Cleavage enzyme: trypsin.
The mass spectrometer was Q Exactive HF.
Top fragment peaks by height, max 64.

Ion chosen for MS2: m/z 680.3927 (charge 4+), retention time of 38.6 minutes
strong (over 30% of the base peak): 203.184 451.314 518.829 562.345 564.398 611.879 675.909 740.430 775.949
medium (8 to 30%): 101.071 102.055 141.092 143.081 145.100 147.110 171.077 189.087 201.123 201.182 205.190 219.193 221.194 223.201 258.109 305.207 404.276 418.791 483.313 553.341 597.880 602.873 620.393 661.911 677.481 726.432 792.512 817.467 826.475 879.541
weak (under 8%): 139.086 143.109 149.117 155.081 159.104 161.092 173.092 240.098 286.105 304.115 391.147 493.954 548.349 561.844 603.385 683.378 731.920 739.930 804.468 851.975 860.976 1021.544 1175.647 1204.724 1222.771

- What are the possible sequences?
  (itraq8)-VK(itraq8)EASVQEATSTSDILK(itraq8)
Match confidence: very high

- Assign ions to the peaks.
  451.314 -> y1; 564.398 -> y2; 740.430 -> b8(2+); 675.909 -> b7(2+); 562.345 -> b5(2+); 775.949 -> b9(2+); 611.879 -> b6(2+); 518.829 -> b4(2+); 553.341 -> b5-H2O(2+); 602.873 -> b6-H2O(2+); 404.276 -> b1; 483.313 -> b3(2+); 171.077 -> int(TS-H2O); 418.791 -> b2(2+); 817.467 -> b10-H2O(2+); 677.481 -> y3; 258.109 -> int(QE); 189.087 -> int(TS); 102.055 -> E immonium; 792.512 -> y4; 101.071 -> Q immonium; 879.541 -> y5; 826.475 -> b10(2+); 161.092 -> int(TS-CO); 860.976 -> b11-H2O(2+); 1021.544 -> b14(2+); 304.115 -> int(TSD); 731.920 -> b8-NH3(2+); 173.092 -> int(AT); 240.098 -> int(QE-H2O); 155.081 -> int(AT-H2O)